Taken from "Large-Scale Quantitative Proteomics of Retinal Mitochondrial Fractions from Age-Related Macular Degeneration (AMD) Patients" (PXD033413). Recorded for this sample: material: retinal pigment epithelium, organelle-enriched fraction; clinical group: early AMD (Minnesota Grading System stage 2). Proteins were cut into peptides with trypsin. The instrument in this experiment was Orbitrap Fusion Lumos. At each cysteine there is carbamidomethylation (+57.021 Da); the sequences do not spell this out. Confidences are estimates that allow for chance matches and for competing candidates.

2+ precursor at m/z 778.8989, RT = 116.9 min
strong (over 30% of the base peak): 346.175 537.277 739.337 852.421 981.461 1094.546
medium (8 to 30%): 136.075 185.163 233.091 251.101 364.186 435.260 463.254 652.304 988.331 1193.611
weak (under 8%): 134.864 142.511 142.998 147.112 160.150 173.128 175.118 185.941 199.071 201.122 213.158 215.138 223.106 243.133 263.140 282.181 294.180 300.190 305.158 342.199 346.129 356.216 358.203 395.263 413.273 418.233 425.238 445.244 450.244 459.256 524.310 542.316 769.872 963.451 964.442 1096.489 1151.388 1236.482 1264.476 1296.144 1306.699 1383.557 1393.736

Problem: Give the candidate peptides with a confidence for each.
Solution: YSLVLELSDSGAFR
P(correct): 0.99

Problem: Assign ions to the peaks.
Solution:
1094.546  y10
981.461  y9
852.421  y8
346.175  b3-H2O
739.337  y7
537.277  y5
1193.611  y11
136.075  immonium Y
251.101  b2
364.186  b3
233.091  b2-H2O
652.304  y6
435.260  a4
185.163  internal LV-CO
463.254  b4
175.118  y1
223.106  a2
963.451  y9-H2O
213.158  internal LV
300.190  internal SLV
243.133  internal LE
1306.699  y12
201.122  internal SL
282.181  internal SLV-H2O
342.199  internal VLE
450.244  y4
173.128  internal SL-CO
1393.736  y13
964.442  y9-NH3
215.138  internal LE-CO
413.273  internal SLVL
445.244  b4-H2O
305.158  y2-NH3
356.216  internal LEL

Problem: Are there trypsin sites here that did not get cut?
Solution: No missed sites.

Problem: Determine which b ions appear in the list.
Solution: b2, b3 and b4.

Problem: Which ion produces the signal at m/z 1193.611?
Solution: What appears at m/z 1193.611 is y11, namely the last 11 residues (VLELSDSGAFR), charge 1+.

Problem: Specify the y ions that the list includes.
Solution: y1, y4, y5, y6, y7, y8, y9, y10, y11, y12 and y13.